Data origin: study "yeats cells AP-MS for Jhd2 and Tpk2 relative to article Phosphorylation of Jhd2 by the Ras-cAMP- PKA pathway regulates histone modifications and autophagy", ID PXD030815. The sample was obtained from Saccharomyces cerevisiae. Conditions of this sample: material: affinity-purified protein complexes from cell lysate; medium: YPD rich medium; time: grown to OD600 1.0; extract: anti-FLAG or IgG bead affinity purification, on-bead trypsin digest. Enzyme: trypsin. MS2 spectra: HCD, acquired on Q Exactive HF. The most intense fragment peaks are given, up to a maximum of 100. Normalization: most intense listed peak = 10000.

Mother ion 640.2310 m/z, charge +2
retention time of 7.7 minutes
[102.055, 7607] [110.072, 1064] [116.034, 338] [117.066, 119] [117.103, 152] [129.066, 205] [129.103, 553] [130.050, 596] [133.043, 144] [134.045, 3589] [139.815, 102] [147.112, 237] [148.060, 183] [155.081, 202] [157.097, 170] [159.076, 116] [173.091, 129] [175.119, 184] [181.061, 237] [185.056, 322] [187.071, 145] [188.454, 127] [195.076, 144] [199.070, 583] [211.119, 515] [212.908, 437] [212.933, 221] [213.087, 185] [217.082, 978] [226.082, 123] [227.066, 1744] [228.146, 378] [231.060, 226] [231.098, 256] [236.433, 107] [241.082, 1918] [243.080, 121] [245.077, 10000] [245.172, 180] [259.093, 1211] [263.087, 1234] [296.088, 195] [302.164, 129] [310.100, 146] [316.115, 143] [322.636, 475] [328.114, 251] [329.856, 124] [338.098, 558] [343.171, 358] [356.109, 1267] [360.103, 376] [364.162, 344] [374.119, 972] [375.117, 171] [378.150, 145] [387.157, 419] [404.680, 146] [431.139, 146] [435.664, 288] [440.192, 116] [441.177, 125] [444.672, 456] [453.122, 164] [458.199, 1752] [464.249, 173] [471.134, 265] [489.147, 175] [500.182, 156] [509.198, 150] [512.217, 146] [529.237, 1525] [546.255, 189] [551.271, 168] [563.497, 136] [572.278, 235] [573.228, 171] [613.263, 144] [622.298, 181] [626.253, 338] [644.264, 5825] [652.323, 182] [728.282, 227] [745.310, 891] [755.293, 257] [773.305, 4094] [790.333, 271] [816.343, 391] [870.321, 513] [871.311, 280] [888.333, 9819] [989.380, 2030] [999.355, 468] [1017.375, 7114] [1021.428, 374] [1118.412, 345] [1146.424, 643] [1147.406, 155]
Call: ARDDADEDEED 99%
Chemical formula: C47H70N14O28
Calculated monoisotopic mass: 1278.4484 Da
Precursor mass error: -0.7 ppm
Matched intensity: 79%
Bonds covered: 9 of 10
Species: Saccharomyces cerevisiae
Fragment matches: 102.055 -> Imm-E, 116.034 -> y1-H2O, 134.045 -> y1, 159.076 -> int(DA-CO), 187.071 -> int(DA), 211.119 -> b2-NH3, 228.146 -> b2, 231.060 -> int(DD), 231.098 -> int(EE-CO), 241.082 -> int(EE-H2O), 245.077 -> y2-H2O, 259.093 -> int(EE), 263.087 -> y2, 316.115 -> int(ADE), 322.636 -> b6(2+), 343.171 -> b3, 360.103 -> int(DED), 374.119 -> y3-H2O, 378.150 -> b7-H2O(2+), 387.157 -> b7(2+), 431.139 -> int(DADE), 435.664 -> b8-H2O(2+), 440.192 -> b4-H2O, 441.177 -> b4-NH3, 444.672 -> b8(2+), 458.199 -> b4, 489.147 -> y4-H2O, 500.182 -> b9-H2O(2+), 529.237 -> b5, 626.253 -> b6-H2O, 644.264 -> b6, 745.310 -> a7, 755.293 -> b7-H2O, 773.305 -> b7, 870.321 -> b8-H2O, 871.311 -> b8-NH3, 888.333 -> b8, 989.380 -> a9, 1017.375 -> b9, 1146.424 -> b10